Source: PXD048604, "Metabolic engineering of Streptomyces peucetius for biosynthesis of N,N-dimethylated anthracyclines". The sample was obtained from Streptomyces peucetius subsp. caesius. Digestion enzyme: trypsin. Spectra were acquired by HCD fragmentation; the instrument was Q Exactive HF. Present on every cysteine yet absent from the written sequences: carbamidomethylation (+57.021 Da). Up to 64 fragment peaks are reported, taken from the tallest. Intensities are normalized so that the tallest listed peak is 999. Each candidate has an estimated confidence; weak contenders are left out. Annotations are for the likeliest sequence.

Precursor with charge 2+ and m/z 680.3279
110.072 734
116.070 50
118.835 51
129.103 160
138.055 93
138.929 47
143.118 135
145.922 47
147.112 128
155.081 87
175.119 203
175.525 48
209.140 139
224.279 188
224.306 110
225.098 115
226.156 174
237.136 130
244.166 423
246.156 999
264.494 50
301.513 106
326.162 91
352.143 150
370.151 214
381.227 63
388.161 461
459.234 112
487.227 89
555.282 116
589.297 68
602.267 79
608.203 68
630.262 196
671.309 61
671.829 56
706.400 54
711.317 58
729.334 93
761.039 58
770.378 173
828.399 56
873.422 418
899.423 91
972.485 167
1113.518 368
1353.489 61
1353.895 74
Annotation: Imm-H = 110.07, y1-H2O = 129.10, y1 = 147.11, y2-H2O = 226.16, y2 = 244.17, b3-H2O = 370.15, y3 = 381.23, b3 = 388.16, a4 = 459.23, b4 = 487.23, y10++ = 555.28, precursor-H2O++ = 671.31, y8 = 873.42, y9 = 972.49
Proposed peptides:
1) YSHVGTGNYHPK (very strong)
Formula: C61H86N18O18
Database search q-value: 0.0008
Protein: Polyphosphate kinase (ppk, A0ABY6I7N9)
Position in protein: 505-516
Organism: Streptomyces peucetius